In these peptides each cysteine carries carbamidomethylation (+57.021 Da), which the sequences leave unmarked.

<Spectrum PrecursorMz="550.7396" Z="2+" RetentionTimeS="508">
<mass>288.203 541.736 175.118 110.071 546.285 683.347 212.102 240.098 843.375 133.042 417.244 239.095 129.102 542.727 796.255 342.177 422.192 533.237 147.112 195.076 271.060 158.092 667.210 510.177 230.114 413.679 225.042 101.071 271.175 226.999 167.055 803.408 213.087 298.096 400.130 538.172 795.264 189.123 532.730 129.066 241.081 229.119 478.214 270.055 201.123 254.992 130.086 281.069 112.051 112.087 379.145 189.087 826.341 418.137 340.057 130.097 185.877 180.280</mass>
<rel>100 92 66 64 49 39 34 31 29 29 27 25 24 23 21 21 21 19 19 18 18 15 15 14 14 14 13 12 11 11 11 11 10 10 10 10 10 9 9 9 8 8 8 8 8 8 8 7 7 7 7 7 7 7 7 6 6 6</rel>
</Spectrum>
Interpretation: QECHEEIR
Estimated probability: 0.99
Modified residues: only the fixed ones
Monoisotopic mass: 1099.4717 Da
Backbone bonds with an ion: 6 of 7
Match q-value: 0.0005
From protein: Adenylosuccinate lyase (DASC09_011580, A0AAV5QGE6)
Location: 394-401
Precursor neutral mass: 1099.465 Da
Order not shown by the fragments: Q1-E2
Annotated peaks:
mz,ion
101.071,a1
110.071,imm. H
112.087,imm. R-NH3
133.042,imm. C(cam)
158.092,y1-NH3
175.118,y1
230.114,a2
240.098,b2-H2O
241.081,b2-NH3
271.175,y2-NH3
288.203,y2
298.096,internal-CH
342.177,y5^2
400.130,b3-H2O
413.679,y6-NH3^2
417.244,y3
418.137,b3
422.192,y6^2
538.172,b4-NH3
541.736,precursor-H2O^2
546.285,y4
667.210,b5-NH3
683.347,y5
795.264,b6-H2O
796.255,b6-NH3
826.341,y6-NH3
843.375,y6

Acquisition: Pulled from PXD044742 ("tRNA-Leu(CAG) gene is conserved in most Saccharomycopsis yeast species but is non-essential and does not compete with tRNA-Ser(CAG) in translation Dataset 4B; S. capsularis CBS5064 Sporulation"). Taxonomy: Saccharomycopsis capsularis. Digestion protease: trypsin. Measured on Q Exactive (HCD).